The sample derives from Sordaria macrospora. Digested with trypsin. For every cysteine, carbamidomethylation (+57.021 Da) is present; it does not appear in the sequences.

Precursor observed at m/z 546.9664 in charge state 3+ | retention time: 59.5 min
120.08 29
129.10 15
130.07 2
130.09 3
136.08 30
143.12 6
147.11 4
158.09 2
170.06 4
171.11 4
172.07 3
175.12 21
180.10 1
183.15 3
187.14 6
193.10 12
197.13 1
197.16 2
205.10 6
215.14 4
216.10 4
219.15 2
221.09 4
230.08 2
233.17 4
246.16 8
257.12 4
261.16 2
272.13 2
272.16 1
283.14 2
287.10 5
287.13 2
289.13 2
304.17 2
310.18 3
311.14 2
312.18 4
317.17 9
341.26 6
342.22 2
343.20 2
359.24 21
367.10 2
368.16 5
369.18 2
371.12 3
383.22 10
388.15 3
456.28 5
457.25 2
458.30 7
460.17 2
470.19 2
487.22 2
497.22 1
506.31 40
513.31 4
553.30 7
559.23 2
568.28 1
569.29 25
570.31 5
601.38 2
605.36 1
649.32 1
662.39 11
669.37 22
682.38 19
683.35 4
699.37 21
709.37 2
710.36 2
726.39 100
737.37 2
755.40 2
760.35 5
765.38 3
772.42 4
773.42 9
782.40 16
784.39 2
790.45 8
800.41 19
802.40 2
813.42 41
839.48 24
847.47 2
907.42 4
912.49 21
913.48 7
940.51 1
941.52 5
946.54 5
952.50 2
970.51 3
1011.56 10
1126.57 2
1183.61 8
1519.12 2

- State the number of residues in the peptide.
  14 residues.

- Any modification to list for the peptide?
  No reportable modification.

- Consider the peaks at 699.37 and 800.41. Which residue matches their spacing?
  The separation is 101.04, consistent with threonine (T) at residue mass 101.05.

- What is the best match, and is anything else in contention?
  KIVDNETLGYFLAR
Match probability: 99%

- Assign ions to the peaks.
  y1: 175.12
y2: 246.16
y3: 359.24
y4: 506.31
y5: 669.37
y6: 726.39
y7: 839.48
y8: 940.51
y10: 1183.61
b3: 341.26
b4: 456.28
b6: 699.37
b7: 800.41
b8++: 457.25
b9: 970.51
y1-NH3: 158.09
y3-NH3: 342.22
y6-NH3: 709.37
b5-NH3: 553.30
b7-H2O: 782.40
b9-H2O: 952.50
internal-LG-CO: 143.12
internal-LG: 171.11
internal-TL-CO: 187.14
internal-GY-CO: 193.10
internal-TL-H2O: 197.13
internal-TL: 215.14
internal-GY: 221.09
internal-DN: 230.08
internal-FL-CO: 233.17
internal-FL: 261.16
internal-TLG: 272.16
internal-YF-CO: 283.14
internal-YF: 311.14
internal-GYF: 368.16
internal-DNET: 460.17
immonium F: 120.08
immonium Y: 136.08
Likely co-fragmented peptide: AGITNGDVVMIWAHR, 3+, precursor 547.28. Ions: y2 312.18, y3 383.22, y4 569.29, y5 682.38, y6 813.42, y7 912.49, y8 1011.56